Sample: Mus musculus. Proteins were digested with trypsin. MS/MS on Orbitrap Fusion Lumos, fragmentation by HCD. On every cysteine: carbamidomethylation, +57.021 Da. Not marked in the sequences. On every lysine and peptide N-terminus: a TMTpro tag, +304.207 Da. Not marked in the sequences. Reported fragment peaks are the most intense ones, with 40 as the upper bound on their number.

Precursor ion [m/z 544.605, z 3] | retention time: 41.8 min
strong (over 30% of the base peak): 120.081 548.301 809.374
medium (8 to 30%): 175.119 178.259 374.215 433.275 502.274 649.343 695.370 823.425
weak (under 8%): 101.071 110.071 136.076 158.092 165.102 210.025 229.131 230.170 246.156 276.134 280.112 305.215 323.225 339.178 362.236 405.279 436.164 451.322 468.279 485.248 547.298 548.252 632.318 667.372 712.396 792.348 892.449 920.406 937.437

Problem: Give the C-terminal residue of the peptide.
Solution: The residue is arginine (R).

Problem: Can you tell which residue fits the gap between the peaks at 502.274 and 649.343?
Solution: A difference of 147.069 is observed; it matches phenylalanine (F), residue mass 147.068.

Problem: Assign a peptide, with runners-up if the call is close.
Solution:
1) GADFQCFQQAR, secure

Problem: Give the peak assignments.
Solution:
* 101.071 = Imm-Q
* 120.081 = Imm-F
* 158.092 = y(1)-NH3
* 175.119 = y(1)
* 229.131 = y(2)-NH3
* 246.156 = y(2)
* 276.134 = internal FQ
* 305.215 = intact tag
* 362.236 = b(1)
* 374.215 = y(3)
* 405.279 = a(2)
* 433.275 = b(2)
* 436.164 = internal FQC
* 485.248 = y(4)-NH3
* 502.274 = y(4)
* 548.301 = b(3)
* 632.318 = y(5)-NH3
* 649.343 = y(5)
* 667.372 = a(4)
* 695.370 = b(4)
* 792.348 = y(6)-NH3
* 809.374 = y(6)
* 823.425 = b(5)
* 920.406 = y(7)-NH3
* 937.437 = y(7)

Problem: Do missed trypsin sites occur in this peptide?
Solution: None present.

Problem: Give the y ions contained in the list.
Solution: y1, y2, y3, y4, y5, y6 and y7.

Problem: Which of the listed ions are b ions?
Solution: b1, b2, b3, b4 and b5.

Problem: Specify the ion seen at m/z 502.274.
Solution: Peak m/z 502.274 -> y(4): the last 4 residues (QQAR), charge 1+.